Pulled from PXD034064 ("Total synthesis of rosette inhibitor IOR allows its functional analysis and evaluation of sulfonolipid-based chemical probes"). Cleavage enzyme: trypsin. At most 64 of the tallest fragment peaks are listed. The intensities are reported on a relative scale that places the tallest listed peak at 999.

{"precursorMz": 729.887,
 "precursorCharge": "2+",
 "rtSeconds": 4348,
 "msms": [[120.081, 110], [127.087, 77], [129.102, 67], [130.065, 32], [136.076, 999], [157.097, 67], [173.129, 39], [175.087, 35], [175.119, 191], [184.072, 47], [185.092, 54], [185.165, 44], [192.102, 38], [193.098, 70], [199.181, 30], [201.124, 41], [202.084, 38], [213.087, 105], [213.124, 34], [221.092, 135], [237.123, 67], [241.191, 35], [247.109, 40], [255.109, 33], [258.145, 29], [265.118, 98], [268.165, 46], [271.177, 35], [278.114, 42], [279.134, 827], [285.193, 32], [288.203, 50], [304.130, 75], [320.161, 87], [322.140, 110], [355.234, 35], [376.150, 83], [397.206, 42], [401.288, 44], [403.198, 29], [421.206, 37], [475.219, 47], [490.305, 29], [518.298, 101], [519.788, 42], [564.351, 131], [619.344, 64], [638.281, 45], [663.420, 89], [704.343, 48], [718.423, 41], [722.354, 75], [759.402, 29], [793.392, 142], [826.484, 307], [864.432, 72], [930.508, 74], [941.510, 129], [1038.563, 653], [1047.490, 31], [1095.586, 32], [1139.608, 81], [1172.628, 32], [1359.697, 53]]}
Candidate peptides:
1) VGYTPDYVYILR (secure, 99%)
Mods: none
Molecular formula: C70H103N15O19
Calculated mass: 1457.7555 Da
Matched intensity: 62%
From protein: Clathrin heavy chain (PTSG_02909, F2U3P4)
Stretches of unproven order: none
What each peak is: {"immonium Y": 136.08, "y8": 1038.56, "y6": 826.48, "y1": 175.12, "int(GY)": 221.09, "y4": 564.35, "y7": 941.51, "int(GYT)": 322.14, "int(PD)": 213.09, "int(YT)": 265.12, "y5": 663.42, "b3": 320.16, "int(PDY)": 376.15, "y9": 1139.61, "int(GYT-H2O)": 304.13, "int(GY-CO)": 193.10, "b2": 157.10, "a2": 129.10, "int(YT-CO)": 237.12, "int(PD-CO)": 185.09, "y11": 1359.70, "y2": 288.20, "int(PDYV)": 475.22, "int(PDYVY)": 638.28, "y3": 401.29, "y8²⁺": 519.79, "int(YT-H2O)": 247.11, "b4": 421.21, "y2-NH3": 271.18, "b4-H2O": 403.20}